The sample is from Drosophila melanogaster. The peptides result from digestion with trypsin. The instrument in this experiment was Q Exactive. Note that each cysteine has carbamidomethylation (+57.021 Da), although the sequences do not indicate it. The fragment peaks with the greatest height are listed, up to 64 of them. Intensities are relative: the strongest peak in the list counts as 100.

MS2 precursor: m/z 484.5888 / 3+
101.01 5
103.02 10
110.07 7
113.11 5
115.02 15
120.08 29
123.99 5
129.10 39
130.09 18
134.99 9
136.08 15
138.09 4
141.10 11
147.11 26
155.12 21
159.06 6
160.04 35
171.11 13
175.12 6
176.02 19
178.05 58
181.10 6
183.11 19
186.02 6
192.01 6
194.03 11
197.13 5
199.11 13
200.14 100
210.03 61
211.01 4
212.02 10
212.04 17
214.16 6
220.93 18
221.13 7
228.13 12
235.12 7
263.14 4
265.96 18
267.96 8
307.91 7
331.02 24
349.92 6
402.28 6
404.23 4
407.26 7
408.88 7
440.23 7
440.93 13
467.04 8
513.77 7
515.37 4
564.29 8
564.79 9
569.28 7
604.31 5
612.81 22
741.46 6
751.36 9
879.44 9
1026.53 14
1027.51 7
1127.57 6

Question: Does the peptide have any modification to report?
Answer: Negative.

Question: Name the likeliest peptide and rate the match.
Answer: NLPTFKDNDFIK
Conf.: firm, 99%

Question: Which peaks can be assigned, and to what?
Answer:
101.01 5 n/a
103.02 10 n/a
110.07 7 n/a
113.11 5 n/a
115.02 15 n/a
120.08 29 immonium F
123.99 5 n/a
129.10 39 y1-H2O+
130.09 18 y1-NH3+
134.99 9 n/a
136.08 15 n/a
138.09 4 n/a
141.10 11 n/a
147.11 26 y1+
155.12 21 n/a
159.06 6 n/a
160.04 35 n/a
171.11 13 n/a
175.12 6 n/a
176.02 19 n/a
178.05 58 n/a
181.10 6 n/a
183.11 19 n/a
186.02 6 n/a
192.01 6 n/a
194.03 11 n/a
197.13 5 n/a
199.11 13 n/a
200.14 100 a2+
210.03 61 n/a
211.01 4 n/a
212.02 10 n/a
212.04 17 n/a
214.16 6 n/a
220.93 18 n/a
221.13 7 n/a
228.13 12 b2+
235.12 7 n/a
263.14 4 n/a
265.96 18 n/a
267.96 8 n/a
307.91 7 n/a
331.02 24 n/a
349.92 6 n/a
402.28 6 n/a
404.23 4 n/a
407.26 7 y3+
408.88 7 y10+++
440.23 7 y7++
440.93 13 n/a
467.04 8 n/a
513.77 7 y8++
515.37 4 n/a
564.29 8 y9++
564.79 9 y9++ 13C
569.28 7 n/a
604.31 5 n/a
612.81 22 y10++
741.46 6 n/a
751.36 9 y6+
879.44 9 y7+
1026.53 14 y8+
1027.51 7 n/a
1127.57 6 y9+